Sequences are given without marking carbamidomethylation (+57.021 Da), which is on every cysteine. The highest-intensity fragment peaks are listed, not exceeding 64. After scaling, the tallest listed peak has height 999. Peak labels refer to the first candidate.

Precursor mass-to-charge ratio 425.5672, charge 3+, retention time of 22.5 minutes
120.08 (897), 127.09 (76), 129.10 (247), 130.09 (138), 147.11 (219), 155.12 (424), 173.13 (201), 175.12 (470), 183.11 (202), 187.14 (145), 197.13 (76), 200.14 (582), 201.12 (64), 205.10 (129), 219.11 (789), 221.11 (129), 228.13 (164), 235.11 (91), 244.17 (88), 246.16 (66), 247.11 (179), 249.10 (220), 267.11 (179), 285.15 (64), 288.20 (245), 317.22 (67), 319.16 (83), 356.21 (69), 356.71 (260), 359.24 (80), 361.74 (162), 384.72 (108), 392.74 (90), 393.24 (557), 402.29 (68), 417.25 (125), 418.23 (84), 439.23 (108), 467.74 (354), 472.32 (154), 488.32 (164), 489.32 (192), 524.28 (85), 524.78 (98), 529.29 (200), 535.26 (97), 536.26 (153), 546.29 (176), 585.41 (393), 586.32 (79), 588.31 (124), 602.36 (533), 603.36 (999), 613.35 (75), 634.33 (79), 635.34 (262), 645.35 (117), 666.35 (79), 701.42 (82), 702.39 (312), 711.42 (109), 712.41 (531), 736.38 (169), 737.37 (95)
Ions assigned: 147.11 = y(1), 317.22 = y(3), 529.29 = y(5), 666.35 = y(6), 439.23 = y(8)^2+, 467.74 = y(9)^2+, 524.28 = y(10)^2+, 228.13 = b(2), 129.10 = y(1)-H2O, 130.09 = y(1)-NH3, 201.12 = y(2)-NH3, 200.14 = a(2), 524.78 = y(10)^2+ 13C
Interpretation: NLLGPNHPDVAK [almost certain]
Molecular formula: C56H91N17O17
Monoisotopic mass: 1273.6779 Da
Explained intensity: 18%
Bonds covered: 7 of 11
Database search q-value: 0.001
Protein match: Kinesin light chain (klc-1, H9G2T2)
Position in protein: 337-348
Precursor neutral mass: 1273.680 Da
Stretches of unproven order: N1-L2, P5-N6, P8-D9, V10-A11

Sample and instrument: Material from Caenorhabditis elegans was analysed. Experimental condition: material: embryos; treatment: heat stress (26 °C); extract: GFP-Trap immunoprecipitation. Proteins were digested with trypsin. Fragmentation was carried out by HCD, with Orbitrap Exploris 480 as the instrument.